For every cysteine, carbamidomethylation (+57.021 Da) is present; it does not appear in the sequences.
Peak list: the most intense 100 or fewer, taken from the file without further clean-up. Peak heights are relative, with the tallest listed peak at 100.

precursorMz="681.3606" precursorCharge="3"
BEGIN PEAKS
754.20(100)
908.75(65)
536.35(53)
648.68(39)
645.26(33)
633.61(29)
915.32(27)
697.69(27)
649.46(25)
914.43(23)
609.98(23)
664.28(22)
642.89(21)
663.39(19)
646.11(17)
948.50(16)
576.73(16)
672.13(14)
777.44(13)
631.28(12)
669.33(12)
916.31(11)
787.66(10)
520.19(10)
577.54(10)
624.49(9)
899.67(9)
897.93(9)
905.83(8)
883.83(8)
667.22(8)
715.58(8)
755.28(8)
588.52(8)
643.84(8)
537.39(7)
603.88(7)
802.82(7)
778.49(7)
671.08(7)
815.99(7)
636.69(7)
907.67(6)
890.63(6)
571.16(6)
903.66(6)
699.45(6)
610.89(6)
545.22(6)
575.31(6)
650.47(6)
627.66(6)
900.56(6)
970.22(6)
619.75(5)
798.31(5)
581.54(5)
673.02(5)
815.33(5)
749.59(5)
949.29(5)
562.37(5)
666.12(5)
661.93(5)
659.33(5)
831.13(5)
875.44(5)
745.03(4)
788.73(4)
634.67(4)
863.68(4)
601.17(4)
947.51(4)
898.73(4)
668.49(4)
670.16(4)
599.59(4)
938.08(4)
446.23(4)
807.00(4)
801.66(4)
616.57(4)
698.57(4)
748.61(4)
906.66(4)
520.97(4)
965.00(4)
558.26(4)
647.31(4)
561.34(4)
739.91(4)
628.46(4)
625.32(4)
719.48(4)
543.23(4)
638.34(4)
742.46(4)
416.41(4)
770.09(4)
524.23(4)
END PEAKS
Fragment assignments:
  536.35 y4
  777.44 y6 +QI
  520.19 b10^2+
  576.73 b11^2+ +L
  633.61 b12^2+ +L
  697.69 b13^2+ +Q
  754.20 b14^2+ +I
  948.50 b17^2+ +PYE
  624.49 b12-H2O^2+
  537.39 y4 13C
  778.49 y6 13C
Candidates:
- N[Deamidated]M[Oxidation]GAHAVVLELLQIPYEK: 95%
Modifications: deamidation on N1 and oxidation on M2
Elemental formula: C92H148N22O28S
Theoretical neutral mass: 2041.0554 Da
Intensity explained: 27%
Cleavages seen: 6 of 17
Stretches of unproven order: N1-E10, P15-E17

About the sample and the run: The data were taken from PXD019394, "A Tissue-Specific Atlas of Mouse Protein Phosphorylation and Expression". Taxonomy: Mus musculus. The sample: run type: fraction series; material: brain; extract: whole proteome, in-gel tryptic digest; fraction: 2. Protease for the digest: trypsin. For these measurements the instrument was LTQ Orbitrap and fragmentation was done by CID. Fragments were measured at unit resolution, so match them within 0.5 m/z.